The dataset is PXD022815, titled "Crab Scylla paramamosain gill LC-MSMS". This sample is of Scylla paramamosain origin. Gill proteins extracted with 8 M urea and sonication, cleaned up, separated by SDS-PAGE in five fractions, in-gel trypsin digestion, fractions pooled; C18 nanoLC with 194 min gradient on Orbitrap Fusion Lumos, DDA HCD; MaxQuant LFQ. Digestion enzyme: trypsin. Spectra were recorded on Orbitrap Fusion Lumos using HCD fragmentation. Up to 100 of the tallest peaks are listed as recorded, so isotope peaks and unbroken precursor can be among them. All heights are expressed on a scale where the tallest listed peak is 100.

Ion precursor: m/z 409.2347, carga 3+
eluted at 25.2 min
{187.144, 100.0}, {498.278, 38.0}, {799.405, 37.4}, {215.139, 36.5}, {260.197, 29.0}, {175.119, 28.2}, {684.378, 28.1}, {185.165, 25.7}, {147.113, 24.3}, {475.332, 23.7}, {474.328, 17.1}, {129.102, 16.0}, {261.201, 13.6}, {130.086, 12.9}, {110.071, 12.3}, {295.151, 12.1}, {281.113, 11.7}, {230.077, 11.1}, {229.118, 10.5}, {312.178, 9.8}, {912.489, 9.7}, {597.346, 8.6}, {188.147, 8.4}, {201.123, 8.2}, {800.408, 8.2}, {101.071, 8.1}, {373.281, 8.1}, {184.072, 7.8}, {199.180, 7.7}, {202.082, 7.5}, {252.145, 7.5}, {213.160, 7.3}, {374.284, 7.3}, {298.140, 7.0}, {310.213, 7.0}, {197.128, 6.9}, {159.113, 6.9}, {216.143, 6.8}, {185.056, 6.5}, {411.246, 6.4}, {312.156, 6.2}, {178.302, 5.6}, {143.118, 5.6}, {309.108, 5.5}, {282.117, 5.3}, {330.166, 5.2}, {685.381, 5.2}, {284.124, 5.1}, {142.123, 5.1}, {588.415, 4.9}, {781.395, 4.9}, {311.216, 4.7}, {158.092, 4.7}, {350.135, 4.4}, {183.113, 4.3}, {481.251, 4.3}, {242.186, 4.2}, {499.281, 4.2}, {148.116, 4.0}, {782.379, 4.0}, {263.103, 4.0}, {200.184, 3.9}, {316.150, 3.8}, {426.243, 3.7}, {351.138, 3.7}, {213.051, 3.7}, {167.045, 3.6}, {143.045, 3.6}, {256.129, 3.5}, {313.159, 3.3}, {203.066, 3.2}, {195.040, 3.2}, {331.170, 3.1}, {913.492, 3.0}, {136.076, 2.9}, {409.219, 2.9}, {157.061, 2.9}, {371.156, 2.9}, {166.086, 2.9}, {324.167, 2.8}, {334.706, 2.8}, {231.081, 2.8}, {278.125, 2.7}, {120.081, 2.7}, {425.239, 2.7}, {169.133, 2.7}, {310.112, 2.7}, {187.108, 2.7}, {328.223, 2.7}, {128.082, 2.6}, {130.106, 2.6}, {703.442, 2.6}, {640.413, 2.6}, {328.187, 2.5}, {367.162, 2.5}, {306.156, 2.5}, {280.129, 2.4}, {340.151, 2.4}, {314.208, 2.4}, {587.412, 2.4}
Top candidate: TLVLDSVSVHR (confidence 0.99)
PTMs: none
Theoretical neutral mass: 1224.6826 Da
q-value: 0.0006
Species: Scylla paramamosain
Order not shown by the fragments: T1-L2
Identified fragments: 175.12 y1 +R, 312.18 y2 +H, 411.25 y3 +V, 498.28 y4 +S, 597.35 y5 +V, 684.38 y6 +S, 799.41 y7 +D, 912.49 y8 +L, 215.14 b2 +TL, 314.21 b3 +V, 158.09 y1-NH3, 295.15 y2-NH3, 481.25 y4-NH3, 781.40 y7-H2O, 782.38 y7-NH3, 197.13 b2-H2O, 187.14 a2, 159.11 internal SV-CO, 185.06 internal DS-H2O, 185.17 internal LV-CO, 187.11 internal SV, 201.12 internal LD-CO, 203.07 internal DS, 213.16 internal LV, 229.12 internal LD, 298.14 internal LDS-H2O, 306.16 internal SVH-H2O, 316.15 internal LDS, 324.17 internal SVH, 328.19 internal VLD, 110.07 imm. H, 188.15 a2 M+1, 216.14 b2 M+1, 499.28 y4 M+1, 685.38 y6 M+1, 800.41 y7 M+1, 913.49 y8 M+1